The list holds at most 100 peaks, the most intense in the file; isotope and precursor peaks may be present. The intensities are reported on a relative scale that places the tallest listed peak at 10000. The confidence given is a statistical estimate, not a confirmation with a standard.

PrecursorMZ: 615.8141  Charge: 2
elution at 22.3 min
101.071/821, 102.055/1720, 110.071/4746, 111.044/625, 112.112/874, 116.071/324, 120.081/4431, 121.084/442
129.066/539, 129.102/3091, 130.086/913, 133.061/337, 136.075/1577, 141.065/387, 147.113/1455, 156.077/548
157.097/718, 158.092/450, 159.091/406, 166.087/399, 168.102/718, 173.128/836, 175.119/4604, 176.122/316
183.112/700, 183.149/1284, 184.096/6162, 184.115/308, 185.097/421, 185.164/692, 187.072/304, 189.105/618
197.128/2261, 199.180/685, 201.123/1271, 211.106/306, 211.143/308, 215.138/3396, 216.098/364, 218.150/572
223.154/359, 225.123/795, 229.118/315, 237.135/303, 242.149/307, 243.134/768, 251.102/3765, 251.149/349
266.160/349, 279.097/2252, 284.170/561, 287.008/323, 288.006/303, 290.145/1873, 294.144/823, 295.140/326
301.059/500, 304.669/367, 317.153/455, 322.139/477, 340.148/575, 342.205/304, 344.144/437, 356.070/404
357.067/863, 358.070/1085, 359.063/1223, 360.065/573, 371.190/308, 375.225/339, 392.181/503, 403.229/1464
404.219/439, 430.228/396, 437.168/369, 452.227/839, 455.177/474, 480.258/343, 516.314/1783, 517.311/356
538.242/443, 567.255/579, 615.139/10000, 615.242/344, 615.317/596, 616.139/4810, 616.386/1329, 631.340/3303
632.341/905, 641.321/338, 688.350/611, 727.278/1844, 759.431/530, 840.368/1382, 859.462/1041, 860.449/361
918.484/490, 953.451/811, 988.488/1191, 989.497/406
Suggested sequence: ELEK(succ)DLIDR, probability 0.99
Modified residues: succinylation on K4
Matched intensity: 21%
Precursor neutral mass: 1229.614 Da
Order not fixed by the main ion series: E1-L2
Fragment ions:
175.119 → y1 +R
290.145 → y2 +D
403.229 → y3 +I
516.314 → y4 +L
631.340 → y5 +D
430.228 → y6++ +K(succ)
988.488 → y7 +E
243.134 → b2 +EL
158.092 → y1-NH3
225.123 → b2-H2O
102.055 → a1
215.138 → a2
342.205 → internal DLI
176.122 → y1 M+1
632.341 → y5 M+1
989.497 → y7 M+1

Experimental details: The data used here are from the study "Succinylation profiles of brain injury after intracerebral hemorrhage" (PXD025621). Organism(s): Mus musculus. The sample: strain: C57BL/6; material: brain tissue; treatment: sham (saline injection); time: 3 days after surgery; extract: succinyllysine-enriched peptides. Digestion was done with trypsin. The mass spectrometer used was Q Exactive HF, with HCD as the fragmentation method.